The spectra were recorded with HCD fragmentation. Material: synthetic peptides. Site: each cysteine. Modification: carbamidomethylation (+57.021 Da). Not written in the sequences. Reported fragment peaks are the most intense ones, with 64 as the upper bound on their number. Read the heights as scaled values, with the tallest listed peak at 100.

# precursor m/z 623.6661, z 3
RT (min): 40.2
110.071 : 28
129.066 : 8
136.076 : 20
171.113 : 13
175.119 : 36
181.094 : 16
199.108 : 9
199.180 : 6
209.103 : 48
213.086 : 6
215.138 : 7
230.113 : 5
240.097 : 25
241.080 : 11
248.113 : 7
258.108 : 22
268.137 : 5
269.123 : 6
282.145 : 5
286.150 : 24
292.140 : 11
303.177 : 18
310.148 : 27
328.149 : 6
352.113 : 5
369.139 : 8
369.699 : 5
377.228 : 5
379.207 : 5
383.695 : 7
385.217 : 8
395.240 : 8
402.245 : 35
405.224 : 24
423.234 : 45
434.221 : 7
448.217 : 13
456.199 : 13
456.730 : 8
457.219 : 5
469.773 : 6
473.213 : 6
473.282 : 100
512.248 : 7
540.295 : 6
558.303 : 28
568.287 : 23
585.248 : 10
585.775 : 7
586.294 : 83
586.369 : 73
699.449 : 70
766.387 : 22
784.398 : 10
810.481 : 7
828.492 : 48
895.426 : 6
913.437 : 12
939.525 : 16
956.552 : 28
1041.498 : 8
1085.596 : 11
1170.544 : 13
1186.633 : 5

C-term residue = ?
Arginine, i.e. R.

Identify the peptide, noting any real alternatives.
HATIYPTEQELLAVQR
Reliability: 0.99

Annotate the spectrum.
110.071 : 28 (H immonium)
129.066 : 8 (?)
136.076 : 20 (Y immonium)
171.113 : 13 (int. AV)
175.119 : 36 (y1+)
181.094 : 16 (?)
199.108 : 9 (int. PT)
199.180 : 6 (?)
209.103 : 48 (b2+)
213.086 : 6 (?)
215.138 : 7 (int. TI)
230.113 : 5 (int. EQ-CO)
240.097 : 25 (int. EQ-H2O)
241.080 : 11 (?)
248.113 : 7 (?)
258.108 : 22 (int. EQ)
268.137 : 5 (?)
269.123 : 6 (?)
282.145 : 5 (?)
286.150 : 24 (y2-NH3+)
292.140 : 11 (b3-H2O+)
303.177 : 18 (y2+)
310.148 : 27 (b3+)
328.149 : 6 (int. PTE)
352.113 : 5 (?)
369.139 : 8 (?)
369.699 : 5 (?)
377.228 : 5 (?)
379.207 : 5 (?)
383.695 : 7 (b7-H2O++)
385.217 : 8 (y3-NH3+)
395.240 : 8 (a4+)
402.245 : 35 (y3+)
405.224 : 24 (b4-H2O+)
423.234 : 45 (b4+)
434.221 : 7 (?)
448.217 : 13 (b8-H2O++)
456.199 : 13 (?)
456.730 : 8 (?)
457.219 : 5 (b8++)
469.773 : 6 (y8-H2O++)
473.213 : 6 (?)
473.282 : 100 (y4+)
512.248 : 7 (b9-H2O++)
540.295 : 6 (?)
558.303 : 28 (a5+)
568.287 : 23 (b5-H2O+)
585.248 : 10 (int. PTEQE)
585.775 : 7 (b10++)
586.294 : 83 (b5+)
586.369 : 73 (y5+)
699.449 : 70 (y6+)
766.387 : 22 (b7-H2O+)
784.398 : 10 (b7+)
810.481 : 7 (y7-H2O+)
828.492 : 48 (y7+)
895.426 : 6 (b8-H2O+)
913.437 : 12 (b8+)
939.525 : 16 (y8-NH3+)
956.552 : 28 (y8+)
1041.498 : 8 (b9+)
1085.596 : 11 (y9+)
1170.544 : 13 (b10+)
1186.633 : 5 (y10+)

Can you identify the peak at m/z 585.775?
The signal at m/z 585.775 corresponds to b10++, namely the first 10 residues (HATIYPTEQE), charge 2+.

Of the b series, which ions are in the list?
b2, b3, b4, b5, b7, b8, b9 and b10.

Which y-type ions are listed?
y1, y2, y3, y4, y5, y6, y7, y8, y9 and y10.

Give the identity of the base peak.
The peak at m/z 473.282 belongs to y4+, i.e. the last 4 residues (AVQR), charge 1+.